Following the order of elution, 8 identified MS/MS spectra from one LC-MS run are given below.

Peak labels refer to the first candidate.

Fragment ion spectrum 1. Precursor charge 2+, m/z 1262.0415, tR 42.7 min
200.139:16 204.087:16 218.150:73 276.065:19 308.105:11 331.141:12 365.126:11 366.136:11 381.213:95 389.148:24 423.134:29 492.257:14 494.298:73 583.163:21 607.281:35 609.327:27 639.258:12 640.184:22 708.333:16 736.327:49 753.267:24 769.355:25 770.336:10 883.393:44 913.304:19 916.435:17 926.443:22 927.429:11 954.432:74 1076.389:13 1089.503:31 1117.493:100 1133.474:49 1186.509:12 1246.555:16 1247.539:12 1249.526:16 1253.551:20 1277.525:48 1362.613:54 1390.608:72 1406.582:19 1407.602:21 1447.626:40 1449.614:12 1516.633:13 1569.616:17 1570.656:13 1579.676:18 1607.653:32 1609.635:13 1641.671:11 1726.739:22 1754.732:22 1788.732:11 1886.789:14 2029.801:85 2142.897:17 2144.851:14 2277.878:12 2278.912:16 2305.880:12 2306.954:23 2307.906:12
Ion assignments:
m/z 218.15: y2
m/z 381.21: y3
m/z 494.30: y4
m/z 609.33: y5
m/z 769.36: y6
m/z 916.44: y7
m/z 1133.47: y9
m/z 1246.56: y10
m/z 1406.58: y11
m/z 492.26: b4
m/z 607.28: b5
m/z 736.33: b6
m/z 883.39: b7
m/z 954.43: b8
m/z 1117.49: b9
m/z 1277.53: b10
m/z 639.26: b10++
m/z 1390.61: b11
m/z 1447.63: b12
m/z 1607.65: b13
m/z 1754.73: b14
m/z 2029.80: b16
m/z 2142.90: b17
m/z 200.14: y2-H2O
m/z 708.33: a6
m/z 1089.50: a9
m/z 1249.53: a10
m/z 1362.61: a11
m/z 1579.68: a13
m/z 1726.74: a14
m/z 276.07: int(C(+57.02)D)
m/z 308.11: int(C(+57.02)F)
m/z 331.14: int(C(+57.02)LG)
m/z 365.13: int(GC(+57.02)F)
m/z 389.15: int(C(+57.02)DL)
m/z 423.13: int(FC(+57.02)D)
m/z 583.16: int(C(+57.02)FC(+57.02)D)
Best match: FTSRDEFAYC(+57.02)LGC(+57.02)FC(+57.02)DLYAK
Confidence: very strong, 99%
Mods: carbamidomethylation on C10, carbamidomethylation on C13 and carbamidomethylation on C15 | Mass error: -0.8 ppm | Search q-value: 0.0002 | Order taken from the database: F1-R4, A19-K20

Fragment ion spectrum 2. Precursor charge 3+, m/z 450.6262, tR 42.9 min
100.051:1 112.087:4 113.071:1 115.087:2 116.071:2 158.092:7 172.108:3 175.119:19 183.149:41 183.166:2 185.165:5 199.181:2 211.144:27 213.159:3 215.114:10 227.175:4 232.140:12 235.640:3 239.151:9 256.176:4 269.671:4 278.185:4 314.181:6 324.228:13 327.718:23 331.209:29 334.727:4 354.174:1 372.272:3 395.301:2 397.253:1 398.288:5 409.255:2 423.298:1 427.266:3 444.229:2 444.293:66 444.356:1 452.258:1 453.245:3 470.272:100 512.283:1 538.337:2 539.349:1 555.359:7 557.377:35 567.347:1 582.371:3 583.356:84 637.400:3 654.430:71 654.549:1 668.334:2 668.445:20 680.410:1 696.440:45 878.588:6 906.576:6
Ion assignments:
m/z 175.12: y1
m/z 232.14: y2
m/z 331.21: y3
m/z 444.29: y4
m/z 557.38: y5
m/z 654.43: y6
m/z 327.72: y6++
m/z 256.18: b2
m/z 470.27: b4
m/z 235.64: b4++
m/z 583.36: b5
m/z 696.44: b6
m/z 397.25: b7++
m/z 906.58: b8
m/z 158.09: y1-NH3
m/z 215.11: y2-NH3
m/z 314.18: y3-NH3
m/z 427.27: y4-NH3
m/z 637.40: y6-NH3
m/z 239.15: b2-NH3
m/z 452.26: b4-H2O
m/z 453.25: b4-NH3
m/z 555.36: a5
m/z 668.45: a6
m/z 878.59: a8
m/z 183.15: int(LP-CO)
m/z 185.17: int(LV-CO)
m/z 199.18: int(LL-CO)
m/z 211.14: int(LP)
m/z 213.16: int(LV)
m/z 227.18: int(LL)
m/z 324.23: int(LLP)
m/z 423.30: int(PLLV)
m/z 112.09: imm R-NH3
Best match: VRVDLLPLLVGR
Confidence: very strong, 99%
Mods: none | Mass error: +1.0 ppm | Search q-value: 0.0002 | From protein: Protein-glutamine gamma-glutamyltransferase 2 (TGM2, A0A0B8RZZ6) | Species: Sus scrofa | Order taken from the database: V1-R2, V3-D4

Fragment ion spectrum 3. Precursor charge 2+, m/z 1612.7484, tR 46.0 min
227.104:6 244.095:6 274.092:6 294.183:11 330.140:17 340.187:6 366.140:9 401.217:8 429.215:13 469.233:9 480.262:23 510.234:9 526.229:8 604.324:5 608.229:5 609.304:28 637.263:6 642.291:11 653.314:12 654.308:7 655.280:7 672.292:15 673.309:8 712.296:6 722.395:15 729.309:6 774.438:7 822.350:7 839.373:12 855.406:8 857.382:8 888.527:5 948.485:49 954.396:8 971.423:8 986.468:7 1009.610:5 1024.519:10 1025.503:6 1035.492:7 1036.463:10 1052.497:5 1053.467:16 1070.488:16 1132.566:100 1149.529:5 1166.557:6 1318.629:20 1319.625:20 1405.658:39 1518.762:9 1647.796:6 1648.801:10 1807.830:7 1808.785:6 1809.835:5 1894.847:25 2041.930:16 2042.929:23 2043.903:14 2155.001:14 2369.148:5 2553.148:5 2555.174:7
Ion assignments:
m/z 294.18: y2
m/z 480.26: y3
m/z 609.30: y4
m/z 722.40: y5
m/z 948.49: y7
m/z 1132.57: y9
m/z 1318.63: y11
m/z 1405.66: y12
m/z 1518.76: y13
m/z 1647.80: y14
m/z 1807.83: y15
m/z 1894.85: y16
m/z 2041.93: y17
m/z 2155.00: y18
m/z 2553.15: y22
m/z 330.14: b3
m/z 429.22: b4
m/z 672.29: b6
m/z 729.31: b7
m/z 857.38: b8
m/z 971.42: b9
m/z 1070.49: b10
m/z 526.23: b5-NH3
m/z 655.28: b6-NH3
m/z 712.30: b7-NH3
m/z 839.37: b8-H2O
m/z 954.40: b9-NH3
m/z 1053.47: b10-NH3
m/z 1166.56: b11-NH3
m/z 401.22: a4
m/z 227.10: int(EP)
m/z 244.10: int(NE)
m/z 340.19: int(PEI)
m/z 469.23: int(PEIE)
m/z 653.31: int(PSPEIE)
m/z 1319.63: y11 13C
m/z 1648.80: y14 13C
m/z 2042.93: y17 13C
Best match: SQNVNEGQNVLFSC(+57.02)EISGEPSPEIEWFK
Confidence: very strong, 99%
Mods: carbamidomethylation on C14 | Mass error: +1.7 ppm | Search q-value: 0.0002 | Order taken from the database: S1-N3, N5-E6, G18-E19, P20-S21, P22-E23, F27-K28

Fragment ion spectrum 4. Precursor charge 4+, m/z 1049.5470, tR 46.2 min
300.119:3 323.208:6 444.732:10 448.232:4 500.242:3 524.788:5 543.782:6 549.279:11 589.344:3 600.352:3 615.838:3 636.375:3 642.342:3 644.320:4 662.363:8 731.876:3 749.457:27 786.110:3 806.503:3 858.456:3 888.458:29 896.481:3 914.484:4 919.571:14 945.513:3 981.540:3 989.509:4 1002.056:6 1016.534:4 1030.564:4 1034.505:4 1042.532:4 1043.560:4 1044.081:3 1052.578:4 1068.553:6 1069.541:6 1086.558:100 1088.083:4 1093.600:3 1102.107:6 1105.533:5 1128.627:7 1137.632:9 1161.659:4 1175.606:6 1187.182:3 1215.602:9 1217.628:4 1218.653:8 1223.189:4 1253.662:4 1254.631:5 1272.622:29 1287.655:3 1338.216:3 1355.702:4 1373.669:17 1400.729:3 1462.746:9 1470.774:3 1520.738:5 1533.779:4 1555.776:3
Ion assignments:
m/z 448.23: y3
m/z 549.28: y4
m/z 662.36: y5
m/z 888.46: y7
m/z 444.73: y7++
m/z 989.51: y8
m/z 1086.56: y9
m/z 543.78: y9++
m/z 1215.60: y10
m/z 1272.62: y11
m/z 1373.67: y12
m/z 1520.74: y13
m/z 1030.56: b20++
m/z 1137.63: b22++
m/z 1338.22: b26++
m/z 1068.55: y9-H2O
m/z 1128.63: b22-H2O++
m/z 300.12: int(PSD)
m/z 323.21: int(PPK)
m/z 636.38: int(PPKIEA)
Best match: GIPPKIEALPSDISIDEGKVLTVAC(+57.02)AFTGEPTPEITWSR
Confidence: strong, 90%
Mods: carbamidomethylation on C25 | Mass error: +0.7 ppm | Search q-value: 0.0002 | Order taken from the database: G1-V20, L21-T22, V23-A26, P33-E34, W37-R39

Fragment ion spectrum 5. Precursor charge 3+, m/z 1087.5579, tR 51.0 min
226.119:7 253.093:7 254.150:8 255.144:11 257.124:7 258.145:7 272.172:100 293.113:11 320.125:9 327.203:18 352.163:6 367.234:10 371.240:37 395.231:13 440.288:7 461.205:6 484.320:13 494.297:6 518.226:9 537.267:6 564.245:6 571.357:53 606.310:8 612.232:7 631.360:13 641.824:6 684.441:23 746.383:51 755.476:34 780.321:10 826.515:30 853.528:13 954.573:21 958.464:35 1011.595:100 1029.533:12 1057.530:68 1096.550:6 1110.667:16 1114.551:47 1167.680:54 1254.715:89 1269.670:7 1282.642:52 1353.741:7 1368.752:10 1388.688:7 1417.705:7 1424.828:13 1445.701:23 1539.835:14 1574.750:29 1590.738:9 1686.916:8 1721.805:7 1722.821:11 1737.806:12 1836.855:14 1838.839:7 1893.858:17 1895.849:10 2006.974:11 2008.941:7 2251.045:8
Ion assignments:
m/z 272.17: y2
m/z 371.24: y3
m/z 484.32: y4
m/z 571.36: y5
m/z 684.44: y6
m/z 755.48: y7
m/z 826.52: y8
m/z 954.57: y9
m/z 1011.60: y10
m/z 1110.67: y11
m/z 1167.68: y12
m/z 1254.72: y13
m/z 1424.83: y15
m/z 1539.84: y16
m/z 1686.92: y17
m/z 395.23: b4
m/z 494.30: b5
m/z 631.36: b6
m/z 746.38: b7
m/z 958.46: b9
m/z 1057.53: b10
m/z 1114.55: b11
m/z 606.31: b12++
m/z 1282.64: b13
m/z 641.82: b13++
m/z 1445.70: b14
m/z 1574.75: b15
m/z 1721.81: b16
m/z 1836.86: b17
m/z 1893.86: b18
m/z 255.14: y2-NH3
m/z 1096.55: b11-H2O
m/z 254.15: a3
m/z 367.23: a4
m/z 1029.53: a10
m/z 1417.71: a14
m/z 226.12: int(GPA)
m/z 253.09: int(HD)
m/z 257.12: int(GQA)
m/z 258.15: int(GIS)
m/z 293.11: int(YE)
m/z 320.13: int(FDG)
m/z 352.16: int(VHD)
m/z 461.21: int(PAYE)
m/z 537.27: int(PDVGPA)
m/z 1722.82: b16 13C
Best match: (-17.03)-QVALVHDPDVGPAYEFDGISGVGQAALSLVPR
Confidence: very strong, 99%
Mods: cyclisation to pyroglutamate on the N-terminus | Mass error: +0.2 ppm | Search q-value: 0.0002 | Order taken from the database: Q1-L4, P8-D9, P31-R32

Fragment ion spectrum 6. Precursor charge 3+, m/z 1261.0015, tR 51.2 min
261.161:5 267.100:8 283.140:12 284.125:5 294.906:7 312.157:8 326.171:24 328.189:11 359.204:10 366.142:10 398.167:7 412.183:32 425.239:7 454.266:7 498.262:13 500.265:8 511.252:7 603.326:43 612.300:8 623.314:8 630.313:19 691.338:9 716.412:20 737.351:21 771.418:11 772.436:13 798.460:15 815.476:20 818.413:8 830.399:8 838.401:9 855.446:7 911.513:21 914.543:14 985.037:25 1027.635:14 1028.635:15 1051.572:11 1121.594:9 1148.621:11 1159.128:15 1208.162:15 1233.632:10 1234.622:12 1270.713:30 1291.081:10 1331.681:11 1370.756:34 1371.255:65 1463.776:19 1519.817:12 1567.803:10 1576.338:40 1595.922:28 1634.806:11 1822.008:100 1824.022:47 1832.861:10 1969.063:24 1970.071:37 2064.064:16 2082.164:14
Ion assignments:
m/z 359.20: y3
m/z 603.33: y5
m/z 716.41: y6
m/z 815.48: y7
m/z 914.54: y8
m/z 1027.64: y9
m/z 1595.92: y14
m/z 798.46: y14++
m/z 1822.01: y16
m/z 911.51: y16++
m/z 1969.06: y17
m/z 985.04: y17++
m/z 2082.16: y18
m/z 1208.16: y21++
m/z 1370.76: y24++
m/z 1463.78: y26++
m/z 1576.34: y28++
m/z 328.19: b3
m/z 630.31: b6
m/z 1567.80: y28-NH3++
m/z 498.26: b5-H2O
m/z 612.30: b6-H2O
m/z 838.40: b8-NH3
m/z 1233.63: b12-H2O
m/z 261.16: int(FL)
m/z 283.14: int(PQG)
m/z 284.13: int(GEP)
m/z 326.17: int(PLD)
m/z 412.18: int(PQGE)
m/z 425.24: int(PLDV)
m/z 454.27: int(PVEK)
m/z 1028.64: y9 13C
m/z 1371.26: y24++ 13C
m/z 1970.07: y17 13C
Best match: VDLTSNPQGEPLDVSFLFPEPVEKDLVVLPFPSR
Confidence: strong, 90%
Mods: none | Mass error: +4.4 ppm | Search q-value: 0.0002 | Order taken from the database: V1-L3, T4-N6, P7-Q8, G9-E10, P11-D13, V14-F16, P19-E20, P21-D25, P30-F31, P32-R34

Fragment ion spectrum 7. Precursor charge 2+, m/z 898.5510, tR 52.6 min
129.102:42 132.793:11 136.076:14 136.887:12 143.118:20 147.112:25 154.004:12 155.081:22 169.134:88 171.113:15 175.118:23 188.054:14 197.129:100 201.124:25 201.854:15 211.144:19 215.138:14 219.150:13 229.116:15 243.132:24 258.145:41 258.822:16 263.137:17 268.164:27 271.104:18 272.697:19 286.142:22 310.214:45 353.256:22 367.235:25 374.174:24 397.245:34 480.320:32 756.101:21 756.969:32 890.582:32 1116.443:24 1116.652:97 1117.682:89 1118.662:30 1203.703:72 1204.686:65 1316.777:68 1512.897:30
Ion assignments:
m/z 147.11: y1
m/z 890.58: y8
m/z 1116.65: y10
m/z 1203.70: y11
m/z 1316.78: y12
m/z 1512.90: y14
m/z 756.97: y14++
m/z 171.11: b2
m/z 480.32: b5
m/z 129.10: y1-H2O
m/z 143.12: a2
m/z 258.15: int(TGV)
m/z 268.16: int(GLP)
m/z 310.21: int(LPV)
m/z 367.24: int(GLPV)
m/z 397.25: int(PVLS)
Best match: LGLPVLSPEFLLTGVLK
Confidence: strong, 90%
Mods: none | Mass error: +0.9 ppm | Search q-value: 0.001 | Order taken from the database: L1-G2, P4-V5, P8-E9, F10-L16

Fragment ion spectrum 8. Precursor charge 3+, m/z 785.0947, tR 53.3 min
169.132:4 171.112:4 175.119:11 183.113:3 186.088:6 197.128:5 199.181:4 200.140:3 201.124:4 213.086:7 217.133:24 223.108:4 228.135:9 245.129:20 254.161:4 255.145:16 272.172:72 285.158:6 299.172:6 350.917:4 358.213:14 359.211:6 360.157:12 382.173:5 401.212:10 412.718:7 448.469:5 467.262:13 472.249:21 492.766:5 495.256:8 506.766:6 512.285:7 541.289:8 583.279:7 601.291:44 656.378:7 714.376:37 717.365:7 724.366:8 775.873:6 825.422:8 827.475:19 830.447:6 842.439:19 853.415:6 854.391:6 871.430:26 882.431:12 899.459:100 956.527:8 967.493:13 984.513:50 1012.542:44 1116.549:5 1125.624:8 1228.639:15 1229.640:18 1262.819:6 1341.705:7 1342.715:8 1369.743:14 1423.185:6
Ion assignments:
m/z 175.12: y1
m/z 272.17: y2
m/z 401.21: y3
m/z 472.25: y4
m/z 601.29: y5
m/z 714.38: y6
m/z 842.44: y7
m/z 899.46: y8
m/z 1012.54: y9
m/z 506.77: y9++
m/z 1125.62: y10
m/z 1369.74: y12
m/z 228.14: b3
m/z 285.16: b4
m/z 512.29: b6
m/z 724.37: b8
m/z 871.43: b9
m/z 984.51: b10
m/z 1228.64: b12
m/z 1341.71: b13
m/z 254.16: y2-H2O
m/z 255.15: y2-NH3
m/z 583.28: y5-H2O
m/z 825.42: y7-NH3
m/z 412.72: y7-H2O++
m/z 882.43: y8-NH3
m/z 382.17: b5-NH3
m/z 495.26: b6-NH3
m/z 853.42: b9-H2O
m/z 854.39: b9-NH3
m/z 967.49: b10-NH3
m/z 200.14: a3
m/z 171.11: int(LG)
m/z 186.09: int(GQ)
m/z 213.09: int(PD)
m/z 217.13: int(PF-CO)
m/z 245.13: int(PF)
m/z 299.17: int(LGQ)
m/z 358.21: int(FLP)
m/z 360.16: int(PDF)
m/z 656.38: int(PFLLGQ)
m/z 717.37: int(PDFLPF)
m/z 1229.64: b12 13C
m/z 1342.72: b13 13C
Best match: VGAGNLPDFLPFLLGQIEAEPR
Confidence: very strong, 99%
Mods: none | Mass error: +6.2 ppm | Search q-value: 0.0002 | Order taken from the database: V1-A3, N5-L6, P7-D8, P11-F12

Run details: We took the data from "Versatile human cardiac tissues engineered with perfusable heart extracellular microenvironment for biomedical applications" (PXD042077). Taxon: Sus scrofa domesticus. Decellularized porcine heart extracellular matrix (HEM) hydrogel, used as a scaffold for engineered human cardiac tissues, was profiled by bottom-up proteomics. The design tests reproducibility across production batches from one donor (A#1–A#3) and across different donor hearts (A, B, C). Recorded for this sample: material: decellularized heart extracellular matrix hydrogel. Proteolysis was carried out with trypsin. MS instrument: Q Exactive HF | fragmentation: HCD.